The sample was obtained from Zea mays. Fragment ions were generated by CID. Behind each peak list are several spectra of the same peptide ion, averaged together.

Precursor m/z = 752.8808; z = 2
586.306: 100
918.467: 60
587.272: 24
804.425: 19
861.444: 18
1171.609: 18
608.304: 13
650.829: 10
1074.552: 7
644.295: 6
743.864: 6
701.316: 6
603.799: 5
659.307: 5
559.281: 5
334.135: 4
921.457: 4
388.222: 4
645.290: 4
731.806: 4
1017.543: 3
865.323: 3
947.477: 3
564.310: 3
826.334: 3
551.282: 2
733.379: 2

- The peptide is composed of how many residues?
  16 residues long.

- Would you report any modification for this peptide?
  No.

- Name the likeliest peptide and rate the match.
  GFEPGVGGPVGYGGVR, probability 99%

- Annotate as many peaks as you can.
  m/z 586.306: y13^2
m/z 918.467: y10
m/z 587.272: b6
m/z 804.425: y8
m/z 861.444: y9
m/z 1171.609: y13
m/z 608.304: y6
m/z 650.829: y14^2
m/z 1074.552: y12
m/z 644.295: b7
m/z 743.864: precursor-18^2
m/z 701.316: b8
m/z 559.281: a6
m/z 334.135: b3
m/z 388.222: y4
m/z 645.290: b7 isotope
m/z 1017.543: y11
m/z 551.282: y5

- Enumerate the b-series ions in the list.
  b3, b6, b7 and b8.

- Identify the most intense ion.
  The peak at m/z 586.306 belongs to y13^2, i.e. the last 13 residues (PGVGGPVGYGGVR), charge 2+.